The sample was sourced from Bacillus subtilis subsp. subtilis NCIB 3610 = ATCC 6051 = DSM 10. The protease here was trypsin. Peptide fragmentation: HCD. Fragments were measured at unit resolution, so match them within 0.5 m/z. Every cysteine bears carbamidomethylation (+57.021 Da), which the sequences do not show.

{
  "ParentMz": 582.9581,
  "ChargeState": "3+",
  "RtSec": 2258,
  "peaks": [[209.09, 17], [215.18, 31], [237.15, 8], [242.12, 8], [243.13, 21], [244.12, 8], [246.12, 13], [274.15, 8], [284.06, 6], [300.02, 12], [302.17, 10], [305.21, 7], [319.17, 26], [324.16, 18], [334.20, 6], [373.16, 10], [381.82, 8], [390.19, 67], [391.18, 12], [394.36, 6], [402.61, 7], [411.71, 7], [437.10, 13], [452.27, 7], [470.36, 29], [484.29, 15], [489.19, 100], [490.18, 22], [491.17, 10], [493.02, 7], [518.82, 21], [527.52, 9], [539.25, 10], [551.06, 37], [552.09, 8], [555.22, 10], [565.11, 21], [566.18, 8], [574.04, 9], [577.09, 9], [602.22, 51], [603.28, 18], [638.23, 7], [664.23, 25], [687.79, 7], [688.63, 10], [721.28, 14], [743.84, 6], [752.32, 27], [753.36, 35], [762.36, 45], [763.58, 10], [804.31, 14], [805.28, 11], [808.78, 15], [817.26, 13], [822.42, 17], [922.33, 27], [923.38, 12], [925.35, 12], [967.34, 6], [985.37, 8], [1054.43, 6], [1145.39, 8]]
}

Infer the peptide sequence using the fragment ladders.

The precursor appears at m/z 582.9581 with charge 3+; its neutral mass is 1745.852 Da.

The y series goes from the C-terminus, and its starting value is water plus a proton (19.018):
y? 319.17: +300.15 = a gap, perhaps H + Y, or N + W
y? 390.19: +71.02 = A
y? 489.19: +99.00 = V
y? 602.22: +113.03 = L/I
y? 762.36: +160.14 = C(+57.02)
y? 925.35: +162.99 = Y
The last y ion falls 821.51 short of MH+, which corresponds to a stretch that the mass alone does not identify

Stepping through the b ions from the N-terminus, beginning from a proton (1.007):
b2 209.09: +208.08 = a gap, perhaps A + H
b3 324.16: +115.07 = D
b4 437.10: +112.94 = L/I
b5 551.06: +113.96 = N
b6 664.23: +113.17 = L/I
b7 721.28: +57.05 = G
b8 822.42: +101.14 = T
b9 985.37: +162.95 = Y
b10 1145.39: +160.02 = C(+57.02)

Together the steps give (208.08 Da)DLNLGTYCLVA(300.15 Da), with each open stretch written as its mass. Each L may be isoleucine.

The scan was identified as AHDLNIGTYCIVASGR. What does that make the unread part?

AH accounts for the 208.08 gap (calc. 208.096).
SGR accounts for the 300.15 gap (calc. 300.155).
Total: 1745.852 Da calculated, 1745.852 Da from the precursor.

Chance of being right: 0.99
Labelled peaks:
  209.09 b2
  302.17 y3-NH3 or y6 2+
  319.17 y3
  324.16 b3
  373.16 y4-NH3
  381.82 y7 2+
  390.19 y4
  391.18 y4 isotope
  402.61 b8-H2O 2+
  411.71 b8 2+
  437.10 b4
  484.29 b9-H2O 2+
  489.19 y5
  490.18 y5 isotope
  551.06 b5
  552.09 b5 isotope
  577.09 prec-H2O 3+
  602.22 y6
  603.28 y6 isotope
  664.23 b6
  721.28 b7
  762.36 y7
  804.31 b8-H2O
  822.42 b8
  925.35 y8
  967.34 b9-H2O
  985.37 b9
  1145.39 b10